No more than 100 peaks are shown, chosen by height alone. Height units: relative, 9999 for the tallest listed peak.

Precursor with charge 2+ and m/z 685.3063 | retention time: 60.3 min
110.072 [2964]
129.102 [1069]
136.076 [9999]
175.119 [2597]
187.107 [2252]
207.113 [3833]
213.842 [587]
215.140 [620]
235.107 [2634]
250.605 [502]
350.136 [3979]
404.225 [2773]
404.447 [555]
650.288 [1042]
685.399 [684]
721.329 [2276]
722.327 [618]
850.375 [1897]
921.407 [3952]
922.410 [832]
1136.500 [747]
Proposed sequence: YADVAEAMDAASR
Confidence: 99%
Mods: none; Calculated monoisotopic mass: 1368.5980 Da; Backbone bonds with an ion: 8 of 12; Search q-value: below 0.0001; Neutral mass: 1368.598 Da
Peak labels: 136.076 [imm Y]; 350.136 [b3]; 921.407 [y9]; 207.113 [a2]; 404.225 [y4]; 235.107 [b2]; 175.119 [y1]; 721.329 [y7]; 850.375 [y8]; 650.288 [y6]; 922.410 [y9 isotope]; 722.327 [y7 isotope]

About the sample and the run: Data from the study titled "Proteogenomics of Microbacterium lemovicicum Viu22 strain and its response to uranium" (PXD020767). The sample was prepared from Microbacterium sp. LEw-1055. Recorded for this sample: strain: Viu22. Digestion enzyme: trypsin. Acquired on Q Exactive HF.